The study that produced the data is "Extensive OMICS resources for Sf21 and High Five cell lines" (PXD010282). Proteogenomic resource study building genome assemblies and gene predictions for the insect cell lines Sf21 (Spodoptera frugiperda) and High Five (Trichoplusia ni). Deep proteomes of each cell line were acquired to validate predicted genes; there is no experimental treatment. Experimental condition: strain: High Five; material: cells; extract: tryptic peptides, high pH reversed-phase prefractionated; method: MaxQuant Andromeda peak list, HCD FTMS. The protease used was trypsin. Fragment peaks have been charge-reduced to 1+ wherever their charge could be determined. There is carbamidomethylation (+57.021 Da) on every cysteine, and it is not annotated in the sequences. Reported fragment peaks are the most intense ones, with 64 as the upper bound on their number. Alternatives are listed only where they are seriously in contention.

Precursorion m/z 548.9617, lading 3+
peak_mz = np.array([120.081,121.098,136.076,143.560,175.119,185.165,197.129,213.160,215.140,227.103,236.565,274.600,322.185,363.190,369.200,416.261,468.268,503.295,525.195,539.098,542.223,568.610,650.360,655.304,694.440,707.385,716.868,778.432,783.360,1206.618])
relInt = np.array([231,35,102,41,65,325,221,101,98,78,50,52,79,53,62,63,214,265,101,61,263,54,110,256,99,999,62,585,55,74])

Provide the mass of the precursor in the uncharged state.
The calculation (m/z − 1.00728) × 3 returns 1643.863 Da.

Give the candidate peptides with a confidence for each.
VIPESGGNLAGFSIQR
Match confidence: 99%

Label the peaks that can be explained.
120.081,immonium F
175.119,y1
185.165,a2
213.160,b2
227.103,int PE
416.261,y3
503.295,y4
542.223,int PESGGN
650.360,y5
707.385,y6
716.868,y14^2
778.432,y7
1206.618,y12

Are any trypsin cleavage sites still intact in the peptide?
None were missed.

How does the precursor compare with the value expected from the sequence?
theoretical_mz=548.9616; error=+0.1 ppm.

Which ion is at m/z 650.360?
m/z 650.360 = y5; the last 5 residues (FSIQR), charge 1+.

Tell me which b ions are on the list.
b2.